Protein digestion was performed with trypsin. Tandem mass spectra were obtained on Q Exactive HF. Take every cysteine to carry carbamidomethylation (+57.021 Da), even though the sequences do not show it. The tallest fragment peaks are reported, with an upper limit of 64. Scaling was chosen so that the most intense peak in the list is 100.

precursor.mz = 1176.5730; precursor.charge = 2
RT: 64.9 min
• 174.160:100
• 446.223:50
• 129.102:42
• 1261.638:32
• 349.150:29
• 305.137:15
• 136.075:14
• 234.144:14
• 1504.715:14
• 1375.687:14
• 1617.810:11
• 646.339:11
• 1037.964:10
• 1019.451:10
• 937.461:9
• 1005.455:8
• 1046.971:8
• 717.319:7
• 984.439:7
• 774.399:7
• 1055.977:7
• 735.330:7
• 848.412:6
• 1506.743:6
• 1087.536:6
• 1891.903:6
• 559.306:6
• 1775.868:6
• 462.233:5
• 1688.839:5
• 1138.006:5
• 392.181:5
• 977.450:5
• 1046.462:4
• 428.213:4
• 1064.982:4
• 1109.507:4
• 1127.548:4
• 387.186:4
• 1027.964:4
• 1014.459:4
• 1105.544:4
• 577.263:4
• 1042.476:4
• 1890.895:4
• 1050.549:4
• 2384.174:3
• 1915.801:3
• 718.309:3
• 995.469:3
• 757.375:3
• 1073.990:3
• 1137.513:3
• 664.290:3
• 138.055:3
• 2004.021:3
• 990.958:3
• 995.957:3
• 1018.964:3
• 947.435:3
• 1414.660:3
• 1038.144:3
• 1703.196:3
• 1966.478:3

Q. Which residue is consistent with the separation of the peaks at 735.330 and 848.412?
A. Delta = 113.082; match: leucine or isoleucine (L/I) (residue mass 113.084).

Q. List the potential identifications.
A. NAYIDSAIENPNLYQSLPDSK
Probability correct: 99%

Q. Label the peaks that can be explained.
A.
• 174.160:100 [?]
• 446.223:50 [y4]
• 129.102:42 [y1-H2O]
• 1261.638:32 [y11]
• 349.150:29 [b3]
• 305.137:15 [?]
• 136.075:14 [immonium Y]
• 234.144:14 [y2]
• 1504.715:14 [y13]
• 1375.687:14 [y12]
• 1617.810:11 [y14]
• 646.339:11 [y6]
• 1037.964:10 [?]
• 1019.451:10 [?]
• 937.461:9 [y8]
• 1005.455:8 [?]
• 1046.971:8 [?]
• 717.319:7 [b7-H2O]
• 984.439:7 [?]
• 774.399:7 [y7]
• 1055.977:7 [?]
• 735.330:7 [b7]
• 848.412:6 [b8]
• 1506.743:6 [?]
• 1087.536:6 [?]
• 1891.903:6 [y17 13C]
• 559.306:6 [y5]
• 1775.868:6 [y16]
• 462.233:5 [b4]
• 1688.839:5 [y15]
• 1138.006:5 [?]
• 392.181:5 [int YID]
• 977.450:5 [b9]
• 1046.462:4 [?]
• 428.213:4 [y4-H2O]
• 1064.982:4 [?]
• 1109.507:4 [?]
• 1127.548:4 [?]
• 387.186:4 [int IDSA]
• 1027.964:4 [?]
• 1014.459:4 [?]
• 1105.544:4 [?]
• 577.263:4 [b5]
• 1042.476:4 [?]
• 1890.895:4 [y17]
• 1050.549:4 [y9]
• 2384.174:3 [?]
• 1915.801:3 [?]
• 718.309:3 [b7-NH3]
• 995.469:3 [?]
• 757.375:3 [y7-NH3]
• 1073.990:3 [?]
• 1137.513:3 [?]
• 664.290:3 [b6]
• 138.055:3 [?]
• 2004.021:3 [?]
• 990.958:3 [?]
• 995.957:3 [?]
• 1018.964:3 [?]
• 947.435:3 [?]
• 1414.660:3 [?]
• 1038.144:3 [?]
• 1703.196:3 [?]
• 1966.478:3 [?]

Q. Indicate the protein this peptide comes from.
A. Cell surface protein (C6Y08_02785, A0ABX5D2H3, Lactiplantibacillus pentosus), residues 99 to 119; the same sequence is also encoded elsewhere (other genes: 2).

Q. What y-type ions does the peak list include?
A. y2, y4, y5, y6, y7, y8, y9, y11, y12, y13, y14, y15, y16 and y17.

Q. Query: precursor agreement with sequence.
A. m/z (calc) = 1176.5713; error = +1.4 ppm.

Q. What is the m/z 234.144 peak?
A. The ion y2 accounts for m/z 234.144: the last 2 residues (SK), charge 1+.